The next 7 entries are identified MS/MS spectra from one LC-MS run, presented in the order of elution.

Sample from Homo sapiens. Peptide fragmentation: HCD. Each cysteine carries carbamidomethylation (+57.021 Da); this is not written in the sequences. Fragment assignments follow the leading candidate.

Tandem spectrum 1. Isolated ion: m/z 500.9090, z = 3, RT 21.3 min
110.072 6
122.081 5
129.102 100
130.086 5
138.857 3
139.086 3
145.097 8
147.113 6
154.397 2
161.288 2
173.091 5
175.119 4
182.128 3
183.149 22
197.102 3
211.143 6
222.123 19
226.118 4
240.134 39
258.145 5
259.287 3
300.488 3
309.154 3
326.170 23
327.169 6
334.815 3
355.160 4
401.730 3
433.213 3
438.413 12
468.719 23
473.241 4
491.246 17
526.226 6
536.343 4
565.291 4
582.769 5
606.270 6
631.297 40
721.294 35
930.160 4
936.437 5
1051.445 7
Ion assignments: 129.102: y1-H2O+; 130.086: y1-NH3+; 147.113: y1+; 183.149: int(PL-CO); 211.143: int(PL); 222.123: b2-H2O+; 240.134: b2+; 258.145: y2-H2O+; 326.170: int(PLD); 468.719: y8++; 473.241: y4-H2O+; 491.246: y4+; 526.226: y9++; 565.291: b5+; 582.769: y10++; 606.270: y5+; 631.297: y11++; 721.294: y6+; 936.437: y8+; 1051.445: y9+
Candidate: (pyro)-QKPLDSKDDNTEK (99%)
Monoisotopic mass: 1499.7104 Da
From protein: Kelch-like protein 2 (KLHL2, O95198)

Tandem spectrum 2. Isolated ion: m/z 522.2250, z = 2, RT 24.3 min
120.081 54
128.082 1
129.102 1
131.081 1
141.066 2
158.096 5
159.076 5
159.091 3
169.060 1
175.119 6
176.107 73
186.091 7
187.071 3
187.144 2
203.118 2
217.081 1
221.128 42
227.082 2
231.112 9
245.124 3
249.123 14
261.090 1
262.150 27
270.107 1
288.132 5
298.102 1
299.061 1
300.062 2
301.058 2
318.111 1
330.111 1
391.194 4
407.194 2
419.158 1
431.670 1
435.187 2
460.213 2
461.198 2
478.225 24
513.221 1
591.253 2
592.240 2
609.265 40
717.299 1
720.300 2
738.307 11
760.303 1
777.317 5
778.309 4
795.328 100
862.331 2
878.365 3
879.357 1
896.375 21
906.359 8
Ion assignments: 120.081: immonium F; 131.081: int(TG-CO); 141.066: int(TG-H2O); 159.076: int(TG); 169.060: int(GE-H2O); 175.119: y1+; 187.071: int(GE); 217.081: int(SE); 221.128: a2+; 231.112: b2-H2O+; 245.124: y2-NH3+; 249.123: b2+; 261.090: int(EM); 262.150: y2+; 288.132: b3-H2O+; 318.111: int(GEM); 391.194: y3+; 407.194: a4+; 419.158: int(TGEM); 435.187: b4+; 460.213: y4-H2O+; 461.198: y4-NH3+; 478.225: y4+; 513.221: precursor-H2O++; 591.253: y5-H2O+; 592.240: y5-NH3+; 609.265: y5+; 720.300: y6-H2O+; 738.307: y6+; 777.317: y7-H2O+; 778.309: y7-NH3+; 795.328: y7+; 878.365: y8-H2O+; 879.357: y8-NH3+; 896.375: y8+
Candidate: FTGEMSESR (99%)
Monoisotopic mass: 1042.4390 Da
From protein: Kelch-like protein 2 (KLHL2, O95198)

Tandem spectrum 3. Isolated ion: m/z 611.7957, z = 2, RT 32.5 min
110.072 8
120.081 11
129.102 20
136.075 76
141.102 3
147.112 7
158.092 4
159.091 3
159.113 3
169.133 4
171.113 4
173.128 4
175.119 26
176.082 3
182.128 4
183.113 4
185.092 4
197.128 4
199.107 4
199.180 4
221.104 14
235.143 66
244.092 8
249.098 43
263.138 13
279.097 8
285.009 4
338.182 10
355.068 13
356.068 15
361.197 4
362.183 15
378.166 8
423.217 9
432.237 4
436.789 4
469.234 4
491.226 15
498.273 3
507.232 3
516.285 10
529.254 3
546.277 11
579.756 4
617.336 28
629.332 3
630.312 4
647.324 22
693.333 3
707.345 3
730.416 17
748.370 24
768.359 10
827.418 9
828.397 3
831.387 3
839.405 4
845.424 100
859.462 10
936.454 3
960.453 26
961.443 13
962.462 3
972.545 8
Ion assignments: 136.075: immonium Y; 158.092: y1-NH3+; 159.091: immonium W; 171.113: int(PT-CO); 175.119: y1+; 199.107: int(PT); 235.143: a2+; 263.138: b2+; 279.097: int(YD); 361.197: y2+; 378.166: b3+; 423.217: y7++; 432.237: y3+; 529.254: y4-NH3+; 546.277: y4+; 647.324: y5+; 748.370: y6+; 827.418: y7-H2O+; 828.397: y7-NH3+; 845.424: y7+; 960.453: y8+
Candidate: VYDPTTNAWR (99%)
Monoisotopic mass: 1221.5778 Da
From protein: Kelch-like protein 2 (KLHL2, O95198)

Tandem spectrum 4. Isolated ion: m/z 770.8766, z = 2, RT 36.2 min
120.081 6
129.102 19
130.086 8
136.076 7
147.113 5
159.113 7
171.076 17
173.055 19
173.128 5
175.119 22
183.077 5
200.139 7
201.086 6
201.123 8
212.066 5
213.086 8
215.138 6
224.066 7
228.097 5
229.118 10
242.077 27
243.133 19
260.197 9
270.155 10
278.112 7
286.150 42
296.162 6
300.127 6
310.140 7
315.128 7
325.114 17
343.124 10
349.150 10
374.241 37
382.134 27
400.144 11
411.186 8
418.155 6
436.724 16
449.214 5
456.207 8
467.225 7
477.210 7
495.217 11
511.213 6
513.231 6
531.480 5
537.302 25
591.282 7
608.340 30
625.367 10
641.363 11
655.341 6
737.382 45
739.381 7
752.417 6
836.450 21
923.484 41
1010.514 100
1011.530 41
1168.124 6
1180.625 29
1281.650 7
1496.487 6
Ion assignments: 129.102: y1-H2O+; 130.086: y1-NH3+; 136.076: immonium Y; 147.113: y1+; 173.055: b2+; 173.128: int(LS-CO); 183.077: int(EA-H2O); 201.086: int(EA); 201.123: int(LS); 229.118: int(VE); 242.077: b3-H2O+; 260.197: y2+; 278.112: int(YN); 343.124: b4-H2O+; 349.150: int(AYN); 374.241: y3+; 400.144: b5-H2O+; 418.155: b5+; 513.231: b6-H2O+; 537.302: y4+; 608.340: y5+; 737.382: y6+; 836.450: y7+; 923.484: y8+; 1010.514: y9+; 1180.625: y11+
Candidate: DGSTGLSSVEAYNIK (99%)
Monoisotopic mass: 1539.7417 Da
From protein: Kelch-like protein 2 (KLHL2, O95198)

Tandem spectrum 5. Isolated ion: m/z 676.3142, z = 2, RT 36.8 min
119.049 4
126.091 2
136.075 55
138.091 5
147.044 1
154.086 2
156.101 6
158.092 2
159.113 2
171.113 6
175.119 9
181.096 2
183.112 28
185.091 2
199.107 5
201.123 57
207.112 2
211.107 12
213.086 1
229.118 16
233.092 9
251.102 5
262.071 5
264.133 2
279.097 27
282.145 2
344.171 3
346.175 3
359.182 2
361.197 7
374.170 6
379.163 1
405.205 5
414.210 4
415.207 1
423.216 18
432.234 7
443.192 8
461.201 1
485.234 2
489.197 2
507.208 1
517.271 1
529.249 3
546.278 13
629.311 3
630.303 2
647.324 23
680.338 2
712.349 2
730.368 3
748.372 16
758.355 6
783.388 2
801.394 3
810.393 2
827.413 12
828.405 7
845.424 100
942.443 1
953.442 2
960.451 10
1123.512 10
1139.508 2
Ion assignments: 136.075: immonium Y; 158.092: y1-NH3+; 171.113: int(PT-CO); 175.119: y1+; 181.096: int(PT-H2O); 185.091: int(DP-CO); 199.107: int(PT); 201.123: a2+; 211.107: b2-H2O+; 213.086: int(DP); 229.118: b2+; 251.102: int(YD-CO); 279.097: int(YD); 344.171: y2-NH3+; 361.197: y2+; 374.170: b3-H2O+; 414.210: y7-H2O++; 415.207: y3-NH3+; 423.216: y7++; 432.234: y3+; 485.234: int(PTTNA); 489.197: b4-H2O+; 507.208: b4+; 529.249: y4-NH3+; 546.278: y4+; 629.311: y5-H2O+; 630.303: y5-NH3+; 647.324: y5+; 730.368: y6-H2O+; 748.372: y6+; 827.413: y7-H2O+; 828.405: y7-NH3+; 845.424: y7+; 942.443: y8-H2O+; 960.451: y8+; 1123.512: y9+
Candidate: EVYDPTTNAWR (99%)
Monoisotopic mass: 1350.6204 Da
From protein: Kelch-like protein 2 (KLHL2, O95198)

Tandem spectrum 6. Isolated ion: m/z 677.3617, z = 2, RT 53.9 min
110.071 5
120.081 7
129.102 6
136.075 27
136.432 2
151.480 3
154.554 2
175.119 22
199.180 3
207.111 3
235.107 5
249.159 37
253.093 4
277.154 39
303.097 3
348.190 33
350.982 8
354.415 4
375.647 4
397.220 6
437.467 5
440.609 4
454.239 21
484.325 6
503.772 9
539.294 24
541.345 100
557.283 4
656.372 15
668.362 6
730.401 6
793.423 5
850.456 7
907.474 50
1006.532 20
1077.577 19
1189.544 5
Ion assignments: 110.071: immonium H; 136.075: immonium Y; 175.119: y1+; 207.111: int(YA-CO); 235.107: int(YA); 249.159: a2+; 253.093: int(HD); 277.154: b2+; 348.190: b3+; 397.220: y7++; 454.239: y9++; 484.325: y4+; 503.772: y10++; 539.294: y11++; 541.345: y5+; 656.372: y6+; 668.362: precursor-H2O++; 793.423: y7+; 850.456: y8+; 907.474: y9+; 1006.532: y10+; 1077.577: y11+
Candidate: LYAVGGHDGPLVR (90%)
Monoisotopic mass: 1352.7201 Da
From protein: Kelch-like protein 2 (KLHL2, O95198)

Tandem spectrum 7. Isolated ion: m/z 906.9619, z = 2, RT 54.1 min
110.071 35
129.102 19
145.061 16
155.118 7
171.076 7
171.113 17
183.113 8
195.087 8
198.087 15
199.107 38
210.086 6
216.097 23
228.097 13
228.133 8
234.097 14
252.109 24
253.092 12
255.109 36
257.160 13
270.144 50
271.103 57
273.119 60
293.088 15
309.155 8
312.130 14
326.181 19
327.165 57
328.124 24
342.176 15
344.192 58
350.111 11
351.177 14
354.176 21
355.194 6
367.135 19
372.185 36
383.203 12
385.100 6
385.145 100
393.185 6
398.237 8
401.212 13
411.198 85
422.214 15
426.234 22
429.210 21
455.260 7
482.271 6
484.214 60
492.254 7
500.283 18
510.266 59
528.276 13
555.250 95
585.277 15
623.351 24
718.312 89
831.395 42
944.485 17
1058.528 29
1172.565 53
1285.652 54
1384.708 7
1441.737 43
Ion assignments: 110.071: immonium H; 145.061: b2+; 171.113: int(AV); 195.087: int(GH); 198.087: b3-H2O+; 216.097: b3+; 228.133: int(LN); 252.109: int(GGH); 253.092: y2-H2O+; 255.109: b4-H2O+; 271.103: y2+; 273.119: b4+; 328.124: y3+; 342.176: int(LNN); 344.192: a5+; 351.177: int(VGGH); 354.176: b5-H2O+; 367.135: y4-H2O+; 372.185: b5+; 385.145: y4+; 401.212: a6+; 411.198: b6-H2O+; 429.210: b6+; 455.260: int(LNNL); 484.214: y5+; 500.283: a7+; 510.266: b7-H2O+; 528.276: b7+; 555.250: y6+; 623.351: b8-H2O+; 718.312: y7+; 831.395: y8+; 944.485: y9+; 1058.528: y10+; 1172.565: y11+; 1285.652: y12+; 1384.708: y13+; 1441.737: y14+
Candidate: SGAGVGVLNNLLYAVGGHD (99%)
Monoisotopic mass: 1811.9166 Da
From protein: Kelch-like protein 2 (KLHL2, O95198)